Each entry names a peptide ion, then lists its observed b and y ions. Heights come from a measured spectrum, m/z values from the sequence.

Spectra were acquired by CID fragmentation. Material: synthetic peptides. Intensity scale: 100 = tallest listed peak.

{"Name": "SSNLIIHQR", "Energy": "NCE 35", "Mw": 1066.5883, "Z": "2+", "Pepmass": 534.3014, "peak_list": [[175.071,4.9,"b2"],[277.164,2.4,"y4(2+)"],[289.114,17.1,"b3"],[303.178,20.7,"y2"],[333.706,1.2,"y5(2+)"],[383.216,3.7,"b7(2+)"],[390.248,8.5,"y6(2+)"],[402.198,28.1,"b4"],[440.236,53.7,"y3"],[447.246,28.1,"b8(2+)"],[490.785,7.3,"y8(2+)"],[515.282,23.2,"b5"],[553.320,100.0,"y4"],[628.366,7.3,"b6"],[666.405,72.0,"y5"],[765.425,15.9,"b7"],[779.489,18.3,"y6"],[893.532,11.0,"y7"]]}

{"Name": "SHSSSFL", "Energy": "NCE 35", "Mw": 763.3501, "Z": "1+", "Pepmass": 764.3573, "peak_list": [[225.098,9.0,"b2"],[279.170,3.0,"y2"],[312.130,19.0,"b3"],[366.202,3.0,"y3"],[399.162,6.0,"b4"],[486.194,24.0,"b5"],[540.266,13.0,"y5"],[633.263,100.0,"b6"],[677.325,5.0,"y6"]]}

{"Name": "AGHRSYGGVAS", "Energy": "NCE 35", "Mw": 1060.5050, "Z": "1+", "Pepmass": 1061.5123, "peak_list": [[422.226,12.0,"b4"],[509.258,4.0,"b5"],[640.294,3.0,"y7"],[672.321,4.0,"b6"],[729.343,5.0,"b7"],[786.364,8.0,"b8"],[796.395,14.0,"y8"],[885.433,16.0,"b9"],[933.454,16.0,"y9"],[956.470,100.0,"b10"],[990.475,7.0,"y10"]]}

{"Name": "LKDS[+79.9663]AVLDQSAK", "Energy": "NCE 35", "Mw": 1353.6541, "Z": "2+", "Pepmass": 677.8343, "peak_list": [[218.150,3.0,"y2"],[242.186,19.0,"b2"],[305.182,15.0,"y3"],[331.179,17.0,"y6(2+)"],[347.662,13.0,"b6(2+)"],[357.213,17.0,"b3"],[404.204,6.0,"b7(2+)"],[416.232,37.0,"y8(2+)"],[433.241,93.0,"y4"],[461.718,4.0,"b8(2+)"],[499.731,1.0,"y9(2+)"],[524.212,16.0,"b4"],[525.747,3.0,"b9(2+)"],[548.267,68.0,"y5"],[557.245,4.0,"y10(2+)"],[569.263,21.0,"b10(2+)"],[595.249,5.0,"b5"],[604.782,23.0,"b11(2+)"],[621.292,58.0,"y11(2+)"],[661.352,100.0,"y6"],[694.317,11.0,"b6"],[760.420,64.0,"y7"],[807.401,37.0,"b7"],[831.457,35.0,"y8"],[922.428,49.0,"b8"],[998.455,20.0,"y9"],[1050.487,8.0,"b9"],[1113.482,54.0,"y10"],[1137.519,4.0,"b10"],[1208.556,15.0,"b11"]]}

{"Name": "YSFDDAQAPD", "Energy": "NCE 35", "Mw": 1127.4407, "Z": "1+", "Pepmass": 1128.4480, "peak_list": [[430.193,2.0,"y4"],[501.230,1.0,"y5"],[513.198,1.0,"b4"],[628.225,4.0,"b5"],[699.262,8.0,"b6"],[827.321,20.0,"b7"],[878.353,2.0,"y8"],[898.358,100.0,"b8"],[965.385,2.0,"y9"],[995.411,2.0,"b9"]]}

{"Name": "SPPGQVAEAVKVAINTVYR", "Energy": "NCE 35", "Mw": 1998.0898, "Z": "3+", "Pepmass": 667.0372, "peak_list": [[532.790,2.0,"b11(2+)"],[582.325,2.0,"b12(2+)"],[617.369,2.0,"y11(2+)"],[652.341,2.0,"y5"],[717.409,3.0,"y13(2+)"],[765.425,2.0,"y6"],[766.373,3.0,"b8"],[831.465,2.0,"b17(2+)"],[836.462,2.0,"y7"],[837.410,2.0,"b9"],[859.483,9.0,"y16(2+)"],[908.010,100.0,"y17(2+)"],[935.531,2.0,"y8"],[936.479,3.0,"b10"]]}

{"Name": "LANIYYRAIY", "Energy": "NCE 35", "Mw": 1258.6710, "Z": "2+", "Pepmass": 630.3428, "peak_list": [[182.081,3.0,"y1"],[185.128,1.0,"b2"],[295.165,3.0,"y2"],[299.171,11.0,"b3"],[366.202,2.0,"y3"],[412.255,15.0,"b4"],[447.745,3.0,"b7(2+)"],[483.264,16.0,"b8(2+)"],[522.303,9.0,"y4"],[538.282,8.0,"y8(2+)"],[539.806,100.0,"b9(2+)"],[573.801,2.0,"y9(2+)"],[575.319,9.0,"b5"],[685.367,23.0,"y5"],[738.382,4.0,"b6"],[848.430,55.0,"y6"],[894.483,9.0,"b7"],[961.514,6.0,"y7"],[965.520,30.0,"b8"],[1075.557,8.0,"y8"],[1078.604,31.0,"b9"]]}

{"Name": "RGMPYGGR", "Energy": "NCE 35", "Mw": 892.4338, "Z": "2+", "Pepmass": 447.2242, "peak_list": [[175.119,34.0,"y1"],[214.130,5.0,"b2"],[221.615,2.0,"b4(2+)"],[226.616,4.0,"y4(2+)"],[232.140,4.0,"y2"],[275.143,7.0,"y5(2+)"],[289.162,10.0,"y3"],[303.147,3.0,"b5(2+)"],[331.658,2.0,"b6(2+)"],[340.663,3.0,"y6(2+)"],[345.170,42.0,"b3"],[360.168,6.0,"b7(2+)"],[369.174,3.0,"y7(2+)"],[442.223,6.0,"b4"],[452.225,2.0,"y4"],[549.278,56.0,"y5"],[605.286,55.0,"b5"],[662.308,38.0,"b6"],[680.318,22.0,"y6"],[719.329,58.0,"b7"],[737.340,100.0,"y7"]]}

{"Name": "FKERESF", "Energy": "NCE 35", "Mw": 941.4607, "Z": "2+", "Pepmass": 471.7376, "peak_list": [[166.086,30.0,"y1"],[253.118,7.0,"y2"],[269.635,3.0,"y4(2+)"],[276.171,23.0,"b2"],[281.161,3.0,"b4(2+)"],[334.156,1.0,"y5(2+)"],[345.682,5.0,"b5(2+)"],[382.161,2.0,"y3"],[389.198,100.0,"b6(2+)"],[398.203,67.0,"y6(2+)"],[405.213,10.0,"b3"],[538.262,18.0,"y4"],[561.314,5.0,"b4"],[667.305,77.0,"y5"],[690.357,9.0,"b5"],[777.389,36.0,"b6"],[795.400,7.0,"y6"]]}

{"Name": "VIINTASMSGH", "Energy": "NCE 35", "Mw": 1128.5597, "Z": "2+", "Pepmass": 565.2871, "peak_list": [[213.098,29.0,"y2"],[300.130,7.0,"y3"],[326.244,10.0,"b3"],[431.171,8.0,"y4"],[440.287,7.0,"b4"],[459.211,29.0,"y9(2+)"],[515.753,3.0,"y10(2+)"],[518.203,26.0,"y5"],[541.334,13.0,"b5"],[589.240,25.0,"y6"],[612.372,11.0,"b6"],[690.288,20.0,"y7"],[699.404,2.0,"b7"],[804.331,50.0,"y8"],[830.444,4.0,"b8"],[917.415,100.0,"y9"],[974.498,4.0,"b10"],[1030.499,2.0,"y10"]]}

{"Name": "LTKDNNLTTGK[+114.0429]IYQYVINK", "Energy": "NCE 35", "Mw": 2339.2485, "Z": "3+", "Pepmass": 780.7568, "peak_list": [[261.156,12.9,"y2"],[343.234,3.5,"b3"],[343.677,1.2,"b6(2+)"],[374.240,23.5,"y3"],[382.719,2.4,"y6(2+)"],[400.219,1.2,"b7(2+)"],[458.261,5.9,"b4"],[464.250,5.9,"y7(2+)"],[473.308,9.4,"y4"],[501.267,2.4,"b9(2+)"],[520.792,7.1,"y8(2+)"],[529.777,4.7,"b10(2+)"],[572.304,7.1,"b5"],[636.372,15.3,"y5"],[641.861,12.9,"y9(2+)"],[650.846,16.5,"b11(2+)"],[670.372,17.6,"y10(2+)"],[686.347,9.4,"b6"],[707.388,36.5,"b12(2+)"],[720.896,9.4,"y11(2+)"],[764.430,25.9,"y6"],[771.420,55.3,"y12(2+)"],[788.920,2.4,"b13(2+)"],[799.431,11.8,"b7"],[827.962,4.7,"y13(2+)"],[852.949,9.4,"b14(2+)"],[884.983,8.2,"y14(2+)"],[900.479,17.6,"b8"],[927.493,54.1,"y7"],[934.481,14.1,"b15(2+)"],[942.005,3.5,"y15(2+)"],[984.015,100.0,"b16(2+)"],[999.518,17.6,"y16(2+)"],[1001.526,8.2,"b9"],[1040.578,43.5,"y8"],[1058.548,14.1,"b10"],[1063.566,17.6,"y17(2+)"],[1097.579,15.3,"b18(2+)"],[1114.089,11.8,"y18(2+)"],[1282.715,1.2,"y9"],[1300.686,2.4,"b11"],[1339.737,2.4,"y10"],[1413.770,3.5,"b12"],[1440.785,1.2,"y11"]]}

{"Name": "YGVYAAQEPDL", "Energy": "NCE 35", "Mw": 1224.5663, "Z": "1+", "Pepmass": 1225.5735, "peak_list": [[344.182,1.0,"y3"],[473.224,2.0,"y4"],[554.261,3.0,"b5"],[601.283,4.0,"y5"],[625.298,6.0,"b6"],[672.320,6.0,"y6"],[743.357,4.0,"y7"],[753.357,15.0,"b7"],[882.399,100.0,"b8"],[906.420,6.0,"y8"],[979.452,3.0,"b9"],[1005.489,2.0,"y9"],[1094.479,12.0,"b10"]]}

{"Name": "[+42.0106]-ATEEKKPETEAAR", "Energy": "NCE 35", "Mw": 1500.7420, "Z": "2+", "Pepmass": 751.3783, "peak_list": [[317.193,4.0,"y3"],[344.145,4.0,"b3"],[451.241,3.0,"y8(2+)"],[473.188,5.0,"b4"],[515.288,6.0,"y9(2+)"],[547.283,9.0,"y5"],[579.809,5.0,"y10(2+)"],[644.331,2.0,"y11(2+)"],[676.326,2.0,"y6"],[694.854,6.0,"y12(2+)"],[729.378,22.0,"b6"],[773.379,100.0,"y7"],[901.474,37.0,"y8"],[955.473,2.0,"b8"],[1029.569,11.0,"y9"],[1158.611,3.0,"y10"],[1185.563,2.0,"b10"],[1327.638,2.0,"b12"]]}

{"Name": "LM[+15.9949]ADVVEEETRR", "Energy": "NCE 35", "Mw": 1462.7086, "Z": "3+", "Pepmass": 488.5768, "peak_list": [[261.127,5.0,"b2"],[345.680,2.0,"y5(2+)"],[459.736,3.0,"y7(2+)"],[509.270,7.0,"y8(2+)"],[602.302,100.0,"y10(2+)"],[675.820,18.0,"y11(2+)"]]}